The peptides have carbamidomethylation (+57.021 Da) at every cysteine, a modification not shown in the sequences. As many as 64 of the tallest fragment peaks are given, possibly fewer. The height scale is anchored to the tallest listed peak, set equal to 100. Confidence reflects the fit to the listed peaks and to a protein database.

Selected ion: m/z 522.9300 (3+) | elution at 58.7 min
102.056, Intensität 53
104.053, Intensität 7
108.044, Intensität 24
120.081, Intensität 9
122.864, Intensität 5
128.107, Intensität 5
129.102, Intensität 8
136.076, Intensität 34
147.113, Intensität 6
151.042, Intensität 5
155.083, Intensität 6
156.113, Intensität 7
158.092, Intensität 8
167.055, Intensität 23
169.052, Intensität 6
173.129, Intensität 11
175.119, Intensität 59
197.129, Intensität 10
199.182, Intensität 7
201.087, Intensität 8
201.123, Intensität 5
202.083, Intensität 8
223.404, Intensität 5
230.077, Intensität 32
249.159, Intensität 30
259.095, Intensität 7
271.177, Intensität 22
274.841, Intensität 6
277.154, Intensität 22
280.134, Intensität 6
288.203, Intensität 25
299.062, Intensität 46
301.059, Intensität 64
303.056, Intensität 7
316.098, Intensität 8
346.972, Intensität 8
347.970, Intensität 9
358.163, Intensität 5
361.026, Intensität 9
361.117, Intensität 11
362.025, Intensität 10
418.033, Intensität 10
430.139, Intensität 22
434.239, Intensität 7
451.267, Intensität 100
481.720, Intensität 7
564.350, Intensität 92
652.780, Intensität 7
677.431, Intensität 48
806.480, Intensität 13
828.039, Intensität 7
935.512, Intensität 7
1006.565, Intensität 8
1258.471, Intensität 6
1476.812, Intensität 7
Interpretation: NDMSIAEELLYLR (probable, 90%)
Monoisotopic mass: 1565.7759 Da; Explained intensity: 65%; Bonds covered: 10 of 12; Source protein: Armadillo-like helical domain containing protein 1 (ARMH1, Q6PIY5); Location: 312-324; Organism: Homo sapiens; Observed mass: 1565.768 Da; Residues the ladder does not order: N1-D2, S4-I5
Annotation:
102.056, Intensität 53 (imm. E)
104.053, Intensität 7 (imm. M)
108.044, Intensität 24 (none)
120.081, Intensität 9 (none)
122.864, Intensität 5 (none)
128.107, Intensität 5 (none)
129.102, Intensität 8 (none)
136.076, Intensität 34 (imm. Y)
147.113, Intensität 6 (none)
151.042, Intensität 5 (none)
155.083, Intensität 6 (none)
156.113, Intensität 7 (none)
158.092, Intensität 8 (y1-NH3)
167.055, Intensität 23 (none)
169.052, Intensität 6 (none)
173.129, Intensität 11 (SI-CO internal)
175.119, Intensität 59 (y1)
197.129, Intensität 10 (none)
199.182, Intensität 7 (none)
201.087, Intensität 8 (AE internal)
201.123, Intensität 5 (SI internal)
202.083, Intensität 8 (a2)
223.404, Intensität 5 (none)
230.077, Intensität 32 (b2)
249.159, Intensität 30 (LY-CO internal)
259.095, Intensität 7 (EE internal)
271.177, Intensität 22 (y2-NH3)
274.841, Intensität 6 (none)
277.154, Intensität 22 (LY internal)
280.134, Intensität 6 (none)
288.203, Intensität 25 (y2)
299.062, Intensität 46 (none)
301.059, Intensität 64 (none)
303.056, Intensität 7 (none)
316.098, Intensität 8 (none)
346.972, Intensität 8 (none)
347.970, Intensität 9 (none)
358.163, Intensität 5 (none)
361.026, Intensität 9 (none)
361.117, Intensität 11 (b3)
362.025, Intensität 10 (none)
418.033, Intensität 10 (none)
430.139, Intensität 22 (b4-H2O)
434.239, Intensität 7 (y3-NH3)
451.267, Intensität 100 (y3)
481.720, Intensität 7 (none)
564.350, Intensität 92 (y4)
652.780, Intensität 7 (none)
677.431, Intensität 48 (y5)
806.480, Intensität 13 (y6)
828.039, Intensität 7 (none)
935.512, Intensität 7 (y7)
1006.565, Intensität 8 (y8)
1258.471, Intensität 6 (none)
1476.812, Intensität 7 (none)

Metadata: Organism(s): Homo sapiens. Sample details: material: ejaculated spermatozoa. The proteins were cleaved with trypsin. Ion dissociation was performed by HCD.